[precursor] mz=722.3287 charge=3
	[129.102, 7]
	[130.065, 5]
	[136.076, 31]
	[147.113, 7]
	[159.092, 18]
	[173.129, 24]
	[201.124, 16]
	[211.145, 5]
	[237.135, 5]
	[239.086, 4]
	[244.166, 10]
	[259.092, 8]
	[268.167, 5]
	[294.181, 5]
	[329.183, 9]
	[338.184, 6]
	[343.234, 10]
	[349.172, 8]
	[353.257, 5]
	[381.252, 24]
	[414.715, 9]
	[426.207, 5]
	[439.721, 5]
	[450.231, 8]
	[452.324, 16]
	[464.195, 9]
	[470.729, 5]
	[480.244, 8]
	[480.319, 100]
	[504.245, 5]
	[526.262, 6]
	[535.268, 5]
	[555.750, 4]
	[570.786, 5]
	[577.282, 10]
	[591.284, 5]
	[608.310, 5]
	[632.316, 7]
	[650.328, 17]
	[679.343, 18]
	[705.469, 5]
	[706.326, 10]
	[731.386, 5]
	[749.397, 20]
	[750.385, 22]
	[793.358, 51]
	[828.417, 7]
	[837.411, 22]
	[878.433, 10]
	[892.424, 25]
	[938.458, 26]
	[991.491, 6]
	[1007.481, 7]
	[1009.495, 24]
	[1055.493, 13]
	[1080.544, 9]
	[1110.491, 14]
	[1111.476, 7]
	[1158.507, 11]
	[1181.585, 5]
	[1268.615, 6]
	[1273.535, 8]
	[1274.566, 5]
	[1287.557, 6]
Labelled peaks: y1-H2O (129.102) | Imm-Y (136.076) | y1 (147.113) | b2 (237.135) | b3 (338.184) | y3 (349.172) | b9^2 (439.721) | y4 (464.195) | b10^2 (504.245) | b11^2 (555.750) | y5 (577.282) | b7-H2O (632.316) | b7 (650.328) | y6 (706.326) | b8-H2O (731.386) | b8 (749.397) | y7 (793.358) | b9 (878.433) | y8 (892.424) | b10 (1007.481) | y9 (1055.493) | b11 (1110.491) | y10 (1158.507) | y11 (1287.557)
Hits:
- VHTPSGAVEECYVSELDSDK (prob. 99%)
PTMs: none
Chemical formula: C91H141N23O36S
Theoretical neutral mass: 2163.9630 Da
Precursor error: +0.6 ppm
Explained intensity: 37%
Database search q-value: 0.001
Protein match: Filamin-C (Flnc, Q8VHX6)
Protein positions: 2445-2464
Taxon: Mus musculus

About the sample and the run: The analysed material came from Mus musculus. Conditions of this sample: material: primary myoblasts; genotype: floxed control (Tnf flox); time: 2 days differentiation; extract: cytoplasmic protein fraction. Digestion enzyme: trypsin. Fragment spectra were generated by HCD and measured on Orbitrap Exploris 480.